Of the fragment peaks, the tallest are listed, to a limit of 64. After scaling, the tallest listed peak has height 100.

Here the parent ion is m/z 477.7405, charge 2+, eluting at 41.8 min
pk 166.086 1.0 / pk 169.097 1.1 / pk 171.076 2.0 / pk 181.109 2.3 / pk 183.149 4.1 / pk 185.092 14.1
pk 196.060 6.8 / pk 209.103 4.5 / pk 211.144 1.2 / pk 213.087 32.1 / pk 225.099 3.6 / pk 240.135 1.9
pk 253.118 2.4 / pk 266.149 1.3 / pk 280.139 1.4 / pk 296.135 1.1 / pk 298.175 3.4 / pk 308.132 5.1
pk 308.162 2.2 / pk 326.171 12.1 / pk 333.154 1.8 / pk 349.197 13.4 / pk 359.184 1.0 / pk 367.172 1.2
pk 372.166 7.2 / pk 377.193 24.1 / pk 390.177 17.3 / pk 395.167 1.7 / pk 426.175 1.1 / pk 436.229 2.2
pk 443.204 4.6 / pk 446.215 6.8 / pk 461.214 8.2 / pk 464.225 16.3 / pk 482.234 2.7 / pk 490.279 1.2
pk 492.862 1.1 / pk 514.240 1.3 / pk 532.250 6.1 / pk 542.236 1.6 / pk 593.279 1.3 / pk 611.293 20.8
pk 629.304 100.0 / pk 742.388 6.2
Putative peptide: DPIPAAHSF (99%)
PTMs: none | Molecular formula: C44H63N11O13 | Precursor error: +6.0 ppm | Protein match: Integrator complex assembly factor BRAT1 (BRAT1, Q6PJG6) | Position in protein: 251-259 | Organism: Homo sapiens | Order taken from the database: D1-P2
Peak annotations: y1+ at 166.086, internal PA at 169.097, internal AH-CO at 181.109, internal PI-CO at 183.149, a2+ at 185.092, internal AH at 209.103, internal PI at 211.144, b2+ at 213.087, internal HS at 225.099, internal PAA at 240.135, y2+ at 253.118, internal AAH at 280.139, internal AHS at 296.135, a3+ at 298.175, b3-H2O+ at 308.162, b3+ at 326.171, internal AAHS at 367.172, y3-H2O+ at 372.166, internal PAAH at 377.193, y3+ at 390.177, y4-H2O+ at 443.204, y4+ at 461.214, internal PAAHS at 464.225, y5-H2O+ at 514.240, y5+ at 532.250, y6-H2O+ at 611.293, y6+ at 629.304, y7+ at 742.388

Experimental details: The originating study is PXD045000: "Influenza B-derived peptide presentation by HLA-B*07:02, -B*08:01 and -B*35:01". Taxon: Homo sapiens. Sample conditions: strain: C1R.B*35:01; material: B-lymphoblastoid cells; genotype: transfected with HLA-B*35:01; treatment: uninfected; extract: HLA class I peptides immunopurified with W6/32 antibody; fraction: pool 5. These are peptides measured without any protease digest. The spectra were recorded on Q Exactive.